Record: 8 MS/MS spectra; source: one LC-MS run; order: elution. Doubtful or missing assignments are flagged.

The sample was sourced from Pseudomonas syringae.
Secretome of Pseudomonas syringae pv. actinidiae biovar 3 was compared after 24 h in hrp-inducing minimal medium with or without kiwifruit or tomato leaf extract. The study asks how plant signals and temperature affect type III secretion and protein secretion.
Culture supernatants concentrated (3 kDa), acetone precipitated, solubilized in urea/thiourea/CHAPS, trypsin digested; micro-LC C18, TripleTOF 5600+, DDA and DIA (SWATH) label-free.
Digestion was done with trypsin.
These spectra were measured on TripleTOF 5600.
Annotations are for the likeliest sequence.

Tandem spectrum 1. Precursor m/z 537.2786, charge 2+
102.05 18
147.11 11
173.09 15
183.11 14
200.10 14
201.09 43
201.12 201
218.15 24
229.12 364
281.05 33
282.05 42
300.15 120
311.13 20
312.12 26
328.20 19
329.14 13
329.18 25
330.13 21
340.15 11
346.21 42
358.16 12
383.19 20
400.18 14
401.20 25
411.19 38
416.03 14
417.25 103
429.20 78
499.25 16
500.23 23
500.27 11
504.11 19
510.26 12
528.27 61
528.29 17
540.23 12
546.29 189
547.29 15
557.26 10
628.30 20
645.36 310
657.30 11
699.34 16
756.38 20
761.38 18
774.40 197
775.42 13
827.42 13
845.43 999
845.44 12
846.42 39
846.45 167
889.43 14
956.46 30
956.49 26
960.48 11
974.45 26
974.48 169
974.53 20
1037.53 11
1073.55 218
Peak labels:
  102.05 imm(E)
  147.11 y1
  173.09 int. EA-CO
  200.10 int. AQ
  201.09 int. EA
  201.12 a2
  218.15 y2
  229.12 b2
  300.15 b3
  328.20 y3-H2O
  329.18 y3-NH3
  340.15 int. EVE-H2O
  346.21 y3
  358.16 int. EVE
  400.18 int. EAQA
  401.20 a4
  411.19 b4-H2O
  417.25 y4
  429.20 b4
  500.27 a5
  510.26 b5-H2O
  528.27 b5
  546.29 y5
  645.36 y6
  657.30 b6
  756.38 y7-H2O
  774.40 y7
  827.42 y8-H2O
  845.43 y8
  956.46 y9-H2O
  974.48 y9
  1073.55 parent
Candidates:
- VEAEVEAQAK (confidence 0.99)

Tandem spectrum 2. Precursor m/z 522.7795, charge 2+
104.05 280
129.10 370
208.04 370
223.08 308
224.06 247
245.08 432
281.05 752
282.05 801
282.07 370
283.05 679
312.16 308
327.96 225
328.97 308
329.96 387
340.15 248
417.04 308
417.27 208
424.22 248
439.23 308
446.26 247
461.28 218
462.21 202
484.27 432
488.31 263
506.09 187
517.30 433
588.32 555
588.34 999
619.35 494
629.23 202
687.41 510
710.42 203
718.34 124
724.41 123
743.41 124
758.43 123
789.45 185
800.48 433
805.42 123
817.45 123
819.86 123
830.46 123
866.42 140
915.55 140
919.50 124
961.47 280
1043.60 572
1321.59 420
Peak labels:
  129.10 y1-H2O
  245.08 b2
  340.15 b3-H2O
  439.23 b4-H2O
  446.26 y4
  517.30 y5
  588.34 y6
  687.41 y7
  800.48 y8
Candidates:
- EDIVAAVEAK (confidence 0.85)

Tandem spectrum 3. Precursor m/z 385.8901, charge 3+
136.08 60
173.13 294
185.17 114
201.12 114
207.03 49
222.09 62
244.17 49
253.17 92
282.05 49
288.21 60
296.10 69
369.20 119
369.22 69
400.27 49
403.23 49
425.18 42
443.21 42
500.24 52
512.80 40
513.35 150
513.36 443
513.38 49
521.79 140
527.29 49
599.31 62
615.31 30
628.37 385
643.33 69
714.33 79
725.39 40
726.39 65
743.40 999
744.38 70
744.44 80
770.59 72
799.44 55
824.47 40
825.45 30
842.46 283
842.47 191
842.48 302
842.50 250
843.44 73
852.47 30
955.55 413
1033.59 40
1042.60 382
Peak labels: -
Candidates: unidentified

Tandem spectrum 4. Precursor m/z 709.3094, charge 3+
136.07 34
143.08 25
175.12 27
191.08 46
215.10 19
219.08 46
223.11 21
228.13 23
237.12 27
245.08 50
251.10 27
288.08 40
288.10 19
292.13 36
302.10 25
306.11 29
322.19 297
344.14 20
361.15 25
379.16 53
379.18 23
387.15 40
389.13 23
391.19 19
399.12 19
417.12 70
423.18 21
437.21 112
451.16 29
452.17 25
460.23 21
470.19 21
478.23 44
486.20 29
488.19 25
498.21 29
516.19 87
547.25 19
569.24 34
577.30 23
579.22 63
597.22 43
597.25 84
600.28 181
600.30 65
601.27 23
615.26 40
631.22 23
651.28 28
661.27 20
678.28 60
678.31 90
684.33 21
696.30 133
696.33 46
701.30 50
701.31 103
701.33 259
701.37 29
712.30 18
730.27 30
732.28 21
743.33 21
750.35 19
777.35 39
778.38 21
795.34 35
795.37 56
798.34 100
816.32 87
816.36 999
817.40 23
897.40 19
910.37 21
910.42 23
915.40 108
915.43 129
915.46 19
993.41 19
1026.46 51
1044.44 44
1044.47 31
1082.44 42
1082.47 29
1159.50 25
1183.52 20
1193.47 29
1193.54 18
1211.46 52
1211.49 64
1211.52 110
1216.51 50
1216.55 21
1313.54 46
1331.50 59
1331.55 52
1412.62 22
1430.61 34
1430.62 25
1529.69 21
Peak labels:
  136.07 imm(Y)
  191.08 a2
  219.08 b2
  228.13 int. QV
  251.10 int. SY
  288.10 b3-H2O
  292.13 y4-NH3++
  302.10 int. GDE
  322.19 y2
  387.15 int. VDGD
  437.21 y3
  451.16 b4-H2O
  478.23 int. SYQV
  569.24 a5
  579.22 b5-H2O
  597.22 b5
  600.28 y4
  696.30 b6
  701.33 y5
  777.35 b7-H2O
  795.37 b7
  798.34 y6-H2O
  816.36 y6
  897.40 y7-H2O
  915.43 y7
  1026.46 y8-H2O
  1044.47 y8
  1082.44 b10
  1159.50 y9
  1193.47 b11-H2O
  1211.49 b11
  1216.51 y10
  1313.54 y11-H2O
  1331.55 y11
  1412.62 y12-H2O
  1430.61 y12
  1529.69 y13
Candidates:
- SMSYQVVDGDEVDTYDFR (confidence 0.95)

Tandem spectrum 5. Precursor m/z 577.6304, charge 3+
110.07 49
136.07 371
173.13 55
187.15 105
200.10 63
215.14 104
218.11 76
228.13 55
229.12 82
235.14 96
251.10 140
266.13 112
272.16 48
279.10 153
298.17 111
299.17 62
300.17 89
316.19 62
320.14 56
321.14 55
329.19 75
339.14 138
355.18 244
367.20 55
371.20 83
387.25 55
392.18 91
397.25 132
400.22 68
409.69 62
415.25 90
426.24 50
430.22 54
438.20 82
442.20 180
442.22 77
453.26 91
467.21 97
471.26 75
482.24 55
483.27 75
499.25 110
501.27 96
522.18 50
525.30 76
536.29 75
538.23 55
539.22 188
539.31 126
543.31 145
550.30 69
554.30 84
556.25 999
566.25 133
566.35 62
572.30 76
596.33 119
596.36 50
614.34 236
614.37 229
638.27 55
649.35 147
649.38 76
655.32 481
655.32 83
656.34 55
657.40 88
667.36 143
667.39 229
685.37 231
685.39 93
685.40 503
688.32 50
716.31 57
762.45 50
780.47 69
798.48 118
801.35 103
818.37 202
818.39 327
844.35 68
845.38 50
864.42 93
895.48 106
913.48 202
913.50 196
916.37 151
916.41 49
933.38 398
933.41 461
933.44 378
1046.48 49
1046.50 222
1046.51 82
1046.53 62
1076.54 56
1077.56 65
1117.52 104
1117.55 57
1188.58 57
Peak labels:
  110.07 imm(H)
  136.07 imm(Y)
  187.15 a2
  200.10 y2-H2O
  215.14 b2
  218.11 y2
  229.12 int. ID
  279.10 int. DY
  298.17 b3-H2O
  299.17 int. VQA
  316.19 b3
  329.19 int. TVQ
  339.14 int. NSH
  355.18 y3
  371.20 int. AAID
  392.18 int. IDY
  397.25 b4-H2O
  400.22 int. TVQA
  409.69 y7++
  415.25 b4
  442.20 y4
  467.21 y8++
  525.30 b5-H2O
  538.23 y5-H2O
  539.22 y5-NH3
  543.31 b5
  556.25 y5
  596.33 b6-H2O
  614.34 b6
  655.32 y6
  657.40 a7
  685.39 b7
  780.47 b8-H2O
  798.48 b8
  801.35 y7-NH3
  818.37 y7
  895.48 b9-H2O
  913.50 b9
  916.37 y8-NH3
  933.41 y8
  1046.50 y9
  1117.52 y10
  1188.58 y11
Candidates:
- ITTVQAAIDYVNSHQA (confidence 0.99)

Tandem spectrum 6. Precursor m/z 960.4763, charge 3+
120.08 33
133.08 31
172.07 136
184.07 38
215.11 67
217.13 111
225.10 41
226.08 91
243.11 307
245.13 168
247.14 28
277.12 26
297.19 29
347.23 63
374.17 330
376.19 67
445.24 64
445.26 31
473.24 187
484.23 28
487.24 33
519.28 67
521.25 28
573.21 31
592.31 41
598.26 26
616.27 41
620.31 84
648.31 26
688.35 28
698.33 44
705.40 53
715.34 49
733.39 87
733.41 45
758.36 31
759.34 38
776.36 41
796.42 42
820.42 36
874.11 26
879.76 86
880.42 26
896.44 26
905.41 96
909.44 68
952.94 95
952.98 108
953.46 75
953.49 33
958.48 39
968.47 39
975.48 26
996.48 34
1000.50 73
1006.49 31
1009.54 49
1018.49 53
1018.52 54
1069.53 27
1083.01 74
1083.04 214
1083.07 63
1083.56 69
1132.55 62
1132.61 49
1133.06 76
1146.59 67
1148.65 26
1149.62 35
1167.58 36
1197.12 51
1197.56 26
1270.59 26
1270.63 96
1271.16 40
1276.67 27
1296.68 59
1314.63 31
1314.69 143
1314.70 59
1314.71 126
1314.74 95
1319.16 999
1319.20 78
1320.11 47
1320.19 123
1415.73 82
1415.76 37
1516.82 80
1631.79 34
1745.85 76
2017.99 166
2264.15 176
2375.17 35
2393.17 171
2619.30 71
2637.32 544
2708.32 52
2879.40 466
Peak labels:
  120.08 imm(F)
  172.07 b2
  215.11 a3
  217.13 int. PF-CO
  225.10 b3-H2O
  226.08 b3-NH3
  243.11 b3
  245.13 int. PF
  277.12 int. FE
  297.19 int. PAK
  347.23 y3
  374.17 int. PFE
  376.19 int. FEV
  445.24 y4-NH3
  473.24 int. PFEV
  487.24 b5
  519.28 y5
  598.26 b6-H2O
  616.27 b6
  620.31 int. PFEVF
  648.31 y6
  715.34 b7
  733.39 int. PFEVFL
  758.36 y7-H2O
  759.34 y7-NH3
  905.41 y8
  909.44 y17++
  958.48 b9-NH3
  975.48 b9
  1000.50 y9-H2O
  1018.49 y9
  1083.04 y20++
  1146.59 y10
  1270.63 y23++
  1296.68 y12-H2O
  1314.69 y12
  1319.16 y24++
  1415.73 y13
  1631.79 y15
  2017.99 y19
  2264.15 y21
  2375.17 y22-H2O
  2393.17 y22
  2619.30 y24-H2O
  2637.32 y24
  2708.32 y25
  2879.40 parent
Candidates:
- NGAPFEVFLSADDTTPAKLEQEGDTVK (confidence 0.98)

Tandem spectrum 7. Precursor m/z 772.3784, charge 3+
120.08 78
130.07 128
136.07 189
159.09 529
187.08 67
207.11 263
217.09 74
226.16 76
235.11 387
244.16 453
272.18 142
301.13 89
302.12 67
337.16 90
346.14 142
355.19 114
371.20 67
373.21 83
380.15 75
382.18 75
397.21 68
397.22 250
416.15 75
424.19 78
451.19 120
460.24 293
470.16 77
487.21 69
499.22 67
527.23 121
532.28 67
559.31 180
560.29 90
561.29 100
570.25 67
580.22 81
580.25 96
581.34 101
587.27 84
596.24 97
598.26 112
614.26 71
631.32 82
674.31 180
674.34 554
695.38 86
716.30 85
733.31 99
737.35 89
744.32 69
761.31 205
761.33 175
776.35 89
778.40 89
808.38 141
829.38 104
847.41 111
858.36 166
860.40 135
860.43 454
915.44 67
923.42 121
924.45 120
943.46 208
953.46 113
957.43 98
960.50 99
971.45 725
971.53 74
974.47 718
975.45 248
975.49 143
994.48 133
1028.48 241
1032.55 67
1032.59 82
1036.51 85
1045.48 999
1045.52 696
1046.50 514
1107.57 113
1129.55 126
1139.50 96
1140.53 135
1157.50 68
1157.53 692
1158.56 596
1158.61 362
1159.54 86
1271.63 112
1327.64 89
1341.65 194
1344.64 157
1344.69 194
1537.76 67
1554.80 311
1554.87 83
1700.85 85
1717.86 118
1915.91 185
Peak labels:
  120.08 imm(F)
  136.07 imm(Y)
  159.09 imm(W)
  207.11 a2
  235.11 b2
  244.16 y2
  301.13 int. NW
  355.19 y3-H2O
  373.21 y3
  380.15 int. SEY
  382.18 b3
  397.22 int. PLW
  451.19 b4-H2O
  460.24 y4
  559.31 y5
  580.25 b5-H2O
  598.26 b5
  674.34 y6
  733.31 a6
  761.31 b6
  858.36 b7
  860.43 y7
  915.44 y15-NH3++
  957.43 y8-NH3
  971.45 b8
  974.47 y8
  1028.48 y9-NH3
  1045.48 y9
  1139.50 b9-H2O
  1157.53 b9
  1158.56 y10
  1327.64 y11-NH3
  1341.65 b11
  1344.64 y11
  1537.76 y13-NH3
  1554.80 y13
  1700.85 y14-NH3
  1717.86 y14
  1915.91 y16-H2O
Candidates:
- YAFSEYPLWIANWDVSEPK (confidence 0.99)

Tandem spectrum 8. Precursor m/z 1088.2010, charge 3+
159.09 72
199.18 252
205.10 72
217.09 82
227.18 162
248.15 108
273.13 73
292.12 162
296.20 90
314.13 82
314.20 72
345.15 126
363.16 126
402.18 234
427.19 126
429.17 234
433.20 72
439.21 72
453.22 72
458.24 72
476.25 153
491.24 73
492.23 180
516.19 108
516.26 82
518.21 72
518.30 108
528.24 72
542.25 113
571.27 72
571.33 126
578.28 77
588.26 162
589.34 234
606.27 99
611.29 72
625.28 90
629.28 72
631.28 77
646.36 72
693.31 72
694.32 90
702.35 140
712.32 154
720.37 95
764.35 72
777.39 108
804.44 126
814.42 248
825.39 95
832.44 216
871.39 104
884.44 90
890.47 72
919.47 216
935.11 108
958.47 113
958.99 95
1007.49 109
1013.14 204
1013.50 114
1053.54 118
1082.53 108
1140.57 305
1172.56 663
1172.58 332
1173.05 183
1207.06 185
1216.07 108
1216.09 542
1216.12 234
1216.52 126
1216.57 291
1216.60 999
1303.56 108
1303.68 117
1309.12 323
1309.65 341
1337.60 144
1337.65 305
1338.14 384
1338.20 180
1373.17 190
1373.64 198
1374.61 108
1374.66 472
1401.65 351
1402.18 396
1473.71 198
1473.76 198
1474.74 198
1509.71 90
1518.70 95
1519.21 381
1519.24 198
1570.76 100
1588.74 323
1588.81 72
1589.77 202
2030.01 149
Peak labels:
  159.09 imm(W)
  199.18 a2
  296.20 b3-H2O
  402.18 int. AGWS
  492.23 y4
  518.30 b5
  542.25 int. PTDDL
  571.33 b6-H2O
  589.34 b6
  646.36 b7
  804.44 a8
  814.42 b8-H2O
  832.44 b8
  890.47 y7
  919.47 b9
  1007.49 y17-NH3++
  1053.54 y8
  1082.53 parent-NH3+++
  1140.57 y9
  1172.56 y20++
  1207.06 y21-H2O++
  1216.09 y21++
  1309.12 y22++
  1337.65 y23++
  1373.17 y24++
  1374.66 y11
  1401.65 y25++
  1473.71 y12
  1509.71 y27-H2O++
  1518.70 y27++
  1570.76 y13-H2O
  1588.74 y13
Candidates:
- IISFGAGWSPTDDLTIDVAYSYLREDETK (confidence 0.99)